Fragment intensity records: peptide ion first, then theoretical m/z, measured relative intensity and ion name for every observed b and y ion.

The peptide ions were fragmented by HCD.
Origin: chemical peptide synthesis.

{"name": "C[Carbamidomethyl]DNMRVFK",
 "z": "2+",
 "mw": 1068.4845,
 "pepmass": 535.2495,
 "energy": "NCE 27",
 "MZ": [147.113, 276.065, 294.181, 339.128, 388.663, 390.108, 393.250, 397.721, 455.234, 462.197, 549.351, 677.249, 680.391, 776.318, 794.434, 909.461, 923.386],
 "relInt": [64, 32, 39, 13, 20, 14, 8, 41, 5, 8, 18, 22, 18, 59, 64, 27, 100],
 "assignment": ["y1", "b2", "y2", "b5^2", "b6^2", "b3", "y3", "y6^2", "y7^2", "b7^2", "y4", "b5", "y5", "b6", "y6", "y7", "b7"]}

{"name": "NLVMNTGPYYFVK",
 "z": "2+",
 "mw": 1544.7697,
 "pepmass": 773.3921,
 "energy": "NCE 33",
 "MZ": [147.113, 228.134, 246.181, 327.203, 393.250, 408.718, 458.243, 556.313, 673.334, 719.376, 816.429, 873.451, 974.498, 1088.541, 1219.582, 1318.650],
 "relInt": [11, 100, 8, 86, 16, 1, 2, 17, 2, 1, 20, 36, 26, 40, 71, 31],
 "assignment": ["y1", "b2", "y2", "b3", "y3", "y6^2", "b4", "y4", "b6", "y5", "y6", "y7", "y8", "y9", "y10", "y11"]}

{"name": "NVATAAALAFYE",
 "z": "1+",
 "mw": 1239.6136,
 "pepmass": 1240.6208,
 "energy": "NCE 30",
 "MZ": [214.119, 285.156, 311.124, 386.203, 457.241, 528.278, 599.315, 712.399, 783.436, 930.504],
 "relInt": [28, 29, 17, 32, 24, 74, 100, 58, 47, 10],
 "assignment": ["b2", "b3", "y2", "b4", "b5", "b6", "b7", "b8", "b9", "b10"]}

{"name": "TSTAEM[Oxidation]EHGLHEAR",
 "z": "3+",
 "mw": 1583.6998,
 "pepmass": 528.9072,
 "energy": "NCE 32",
 "MZ": [175.119, 189.087, 246.156, 375.199, 410.215, 512.258, 548.254, 612.775, 648.294, 682.363, 698.817, 742.333, 819.422, 948.465],
 "relInt": [23, 54, 46, 7, 11, 26, 43, 60, 95, 45, 100, 45, 27, 9],
 "assignment": ["y1", "b2", "y2", "y3", "y7^2", "y4", "y9^2", "y10^2", "y11^2", "y6", "y12^2", "y13^2", "y7", "y8"]}

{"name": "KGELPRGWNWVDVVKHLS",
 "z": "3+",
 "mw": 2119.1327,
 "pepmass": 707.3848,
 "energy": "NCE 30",
 "MZ": [106.050, 110.071, 186.124, 219.134, 315.166, 341.206, 356.193, 428.250, 448.764, 484.288, 519.778, 583.356, 598.825, 612.817, 662.352, 682.425, 719.865, 720.375, 769.399, 797.452, 818.933, 846.952, 882.981, 896.520, 903.494, 924.505, 968.015, 996.526, 1038.548],
 "relInt": [12, 58, 10, 20, 12, 6, 100, 14, 6, 34, 20, 18, 46, 52, 38, 14, 72, 44, 48, 54, 36, 28, 28, 20, 20, 10, 14, 70, 14],
 "assignment": ["y1", "imm H", "b2", "y2", "b3", "b6^2", "y3", "b4", "y8^2", "y4", "b9^2", "y5", "y10^2", "b10^2", "b11^2", "y6", "b12^2", "y12^2", "b13^2", "y7", "b14^2", "y14^2", "b15^2", "y8", "y15^2", "b8", "y16^2", "y17^2", "b9"]}

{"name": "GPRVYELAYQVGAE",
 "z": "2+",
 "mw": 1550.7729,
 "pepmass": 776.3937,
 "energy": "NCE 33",
 "MZ": [148.060, 219.098, 276.119, 311.183, 375.187, 408.224, 410.251, 443.743, 503.246, 525.274, 573.314, 589.304, 638.838, 666.309, 667.349, 702.357, 815.441, 886.478, 1049.542, 1177.600, 1276.668, 1333.690],
 "relInt": [52, 26, 18, 7, 25, 5, 3, 20, 6, 15, 4, 6, 3, 2, 3, 25, 27, 100, 50, 54, 12, 7],
 "assignment": ["y1", "y2", "y3", "b3", "y4", "b7^2", "b4", "b8^2", "y5", "b9^2", "b5", "b10^2", "b11^2", "y6", "b12^2", "b6", "b7", "b8", "b9", "b10", "b11", "b12"]}

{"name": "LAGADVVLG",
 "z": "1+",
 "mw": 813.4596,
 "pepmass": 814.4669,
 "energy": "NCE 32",
 "MZ": [185.128, 189.123, 242.150, 288.192, 313.187, 428.214, 527.282, 626.351, 739.435],
 "relInt": [21, 7, 20, 2, 18, 73, 100, 42, 5],
 "assignment": ["b2", "y2", "b3", "y3", "b4", "b5", "b6", "b7", "b8"]}

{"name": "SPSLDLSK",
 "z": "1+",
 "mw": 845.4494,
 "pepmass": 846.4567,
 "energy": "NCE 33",
 "MZ": [147.113, 185.092, 234.145, 272.124, 347.229, 385.208, 462.256, 500.235, 575.340, 613.319, 662.372, 700.351, 759.425],
 "relInt": [7, 26, 25, 25, 36, 8, 44, 100, 21, 35, 17, 12, 14],
 "assignment": ["y1", "b2", "y2", "b3", "y3", "b4", "y4", "b5", "y5", "b6", "y6", "b7", "y7"]}

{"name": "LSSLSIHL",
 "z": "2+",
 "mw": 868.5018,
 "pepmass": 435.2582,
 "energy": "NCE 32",
 "MZ": [132.102, 201.123, 269.161, 288.155, 382.245, 469.277, 582.361, 669.393, 738.414, 756.425],
 "relInt": [7, 22, 100, 8, 10, 21, 9, 29, 6, 33],
 "assignment": ["y1", "b2", "y2", "b3", "y3", "y4", "y5", "y6", "b7", "y7"]}

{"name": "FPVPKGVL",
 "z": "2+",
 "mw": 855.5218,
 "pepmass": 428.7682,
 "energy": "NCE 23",
 "MZ": [132.102, 245.128, 306.708, 344.197, 355.234, 363.221, 416.287, 513.340, 569.345, 612.408, 626.366, 709.461, 725.434],
 "relInt": [9, 22, 3, 11, 100, 6, 2, 70, 3, 37, 1, 25, 11],
 "assignment": ["y1", "b2", "y6^2", "b3", "y7^2", "b7^2", "y4", "y5", "b5", "y6", "b6", "y7", "b7"]}

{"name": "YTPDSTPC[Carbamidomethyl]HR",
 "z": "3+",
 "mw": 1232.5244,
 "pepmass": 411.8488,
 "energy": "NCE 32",
 "MZ": [175.119, 265.118, 285.134, 312.178, 335.658, 379.174, 436.688, 472.209, 485.214, 569.261, 670.309, 757.341, 872.368],
 "relInt": [37, 14, 19, 19, 6, 2, 5, 16, 12, 100, 15, 46, 45],
 "assignment": ["y1", "b2", "y4^2", "y2", "y5^2", "y6^2", "y7^2", "y3", "y8^2", "y4", "y5", "y6", "y7"]}

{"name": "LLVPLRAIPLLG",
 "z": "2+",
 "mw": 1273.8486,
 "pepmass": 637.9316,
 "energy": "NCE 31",
 "MZ": [189.123, 227.175, 302.207, 326.244, 382.263, 399.260, 438.805, 475.313, 487.331, 543.874, 600.416, 692.482, 763.519, 852.567, 876.603, 949.619, 973.656, 1048.688, 1086.740, 1161.772],
 "relInt": [31, 91, 1, 13, 2, 31, 9, 3, 18, 5, 1, 1, 7, 2, 56, 100, 4, 19, 52, 2],
 "assignment": ["y2", "b2", "y3", "b3", "b7^2", "y4", "b8^2", "y9^2", "b9^2", "b10^2", "b11^2", "b6", "b7", "y8", "b8", "y9", "b9", "y10", "b10", "y11"]}

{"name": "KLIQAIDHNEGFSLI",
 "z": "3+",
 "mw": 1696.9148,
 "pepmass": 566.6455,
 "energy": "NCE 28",
 "MZ": [132.102, 242.186, 245.186, 355.270, 483.329, 517.293, 554.366, 581.814, 610.325, 667.450, 683.859, 727.375, 782.477, 783.917, 919.536],
 "relInt": [100, 3, 19, 5, 1, 7, 4, 22, 39, 5, 43, 91, 3, 19, 3],
 "assignment": ["y1", "b2", "y2", "b3", "b4", "b9^2", "b5", "b10^2", "b11^2", "b6", "b12^2", "b13^2", "b7", "b14^2", "b8"]}

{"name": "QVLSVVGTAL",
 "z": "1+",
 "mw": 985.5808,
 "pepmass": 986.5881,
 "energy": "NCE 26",
 "MZ": [228.134, 341.218, 361.208, 428.250, 460.277, 527.319, 559.345, 626.387, 646.377, 683.409, 759.461, 784.456, 855.493],
 "relInt": [40, 40, 7, 48, 41, 84, 19, 100, 16, 28, 17, 31, 59],
 "assignment": ["b2", "b3", "y4", "b4", "y5", "b5", "y6", "b6", "y7", "b7", "y8", "b8", "b9"]}